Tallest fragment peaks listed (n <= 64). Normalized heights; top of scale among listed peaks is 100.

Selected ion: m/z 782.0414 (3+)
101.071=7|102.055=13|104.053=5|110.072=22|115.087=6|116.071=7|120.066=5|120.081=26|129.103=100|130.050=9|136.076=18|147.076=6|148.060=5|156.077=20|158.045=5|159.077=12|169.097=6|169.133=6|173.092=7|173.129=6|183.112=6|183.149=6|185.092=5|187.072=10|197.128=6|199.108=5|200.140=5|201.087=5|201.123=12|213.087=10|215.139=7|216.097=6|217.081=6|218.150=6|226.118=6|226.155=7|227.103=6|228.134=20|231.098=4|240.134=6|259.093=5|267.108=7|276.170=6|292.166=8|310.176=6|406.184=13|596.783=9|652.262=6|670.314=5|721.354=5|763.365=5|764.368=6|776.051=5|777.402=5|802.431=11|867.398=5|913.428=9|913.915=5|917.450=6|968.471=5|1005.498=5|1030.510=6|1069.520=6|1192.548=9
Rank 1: LNYKVEEEFPDLSKHNNHM
Reliability: 90%
Other candidates: none close
PTMs: none
Elemental formula: C103H154N28O33S
Theoretical neutral mass: 2343.0954 Da
Mass error: +3.0 ppm
Matched intensity: 29%
Residues the ladder does not order: L1-N2, Y3-K4, V5-E8, P10-L12, S13-K14, H15-N16, N17-M19
What each peak is: 201.09 is y(3)++, 652.26 is y(5), 867.40 is y(7), 1192.55 is y(10), 596.78 is y(10)++, 670.31 is y(11)++, 913.43 is y(15)++, 228.13 is b(2), 1005.50 is b(8), 968.47 is y(16)-H2O++, 200.14 is a(2), 776.05 is prec-H2O+++, 102.06 is imm(E), 104.05 is imm(M), 110.07 is imm(H), 120.08 is imm(F), 136.08 is imm(Y)

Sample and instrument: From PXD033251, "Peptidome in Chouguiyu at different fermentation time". Sample organism: Siniperca chuatsi. No protease was used to prepare these peptides. Precursors were fragmented using HCD; instrument: Q Exactive HF.